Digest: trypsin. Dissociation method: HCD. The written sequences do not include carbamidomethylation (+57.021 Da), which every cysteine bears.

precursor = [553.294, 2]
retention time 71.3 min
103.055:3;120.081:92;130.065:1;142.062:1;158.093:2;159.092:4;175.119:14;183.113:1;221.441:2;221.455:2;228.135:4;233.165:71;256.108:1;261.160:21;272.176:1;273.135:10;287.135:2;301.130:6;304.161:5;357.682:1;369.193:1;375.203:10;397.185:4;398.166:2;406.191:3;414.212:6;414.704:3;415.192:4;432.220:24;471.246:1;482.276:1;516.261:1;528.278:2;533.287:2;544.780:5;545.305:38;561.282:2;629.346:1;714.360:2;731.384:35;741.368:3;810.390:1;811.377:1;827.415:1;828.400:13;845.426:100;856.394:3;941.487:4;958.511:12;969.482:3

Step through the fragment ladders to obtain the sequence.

Precursor m/z = 553.294, charge = 2+, neutral mass = 1104.573 Da.

With water plus a proton (19.018) as the starting point, the y ladder from the C-terminus reads:
y1 175.119: +156.101 = R
y2 304.161: +129.042 = E
y3 432.220: +128.059 = Q
y4 545.305: +113.085 = L/I
y5 731.384: +186.079 = W
y6 845.426: +114.042 = N
y7 958.511: +113.085 = L/I
MH+ minus the last y ion: 147.07 = F

b series, reading in from the N-terminus, initial value a proton (1.007):
b2 261.160: +260.153 = a gap that may be F + L/I (this step gives no order)
b3 375.203: +114.043 = N
b4 561.282: +186.079 = W

The peptide that matches is FLNWIQER, with a calculated mass of 1104.572 Da. The mass differences alone cannot distinguish L from I.

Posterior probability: 99%
Ions assigned: 175.12 = y1; 304.16 = y2; 432.22 = y3; 545.31 = y4; 731.38 = y5; 845.43 = y6; 958.51 = y7; 261.16 = b2; 375.20 = b3; 561.28 = b4; 158.09 = y1-17; 287.14 = y2-17; 414.21 = y3-18; 415.19 = y3-17; 528.28 = y4-17; 714.36 = y5-17; 357.68 = y5-17^2; 827.42 = y6-18; 828.40 = y6-17; 414.70 = y6-17^2; 941.49 = y7-17; 471.25 = y7-17^2; 233.17 = a2; 533.29 = a4; 544.78 = prec-17^2; 228.14 = int(LN); 273.14 = int(NW-28); 301.13 = int(NW); 120.08 = immonium F; 159.09 = immonium W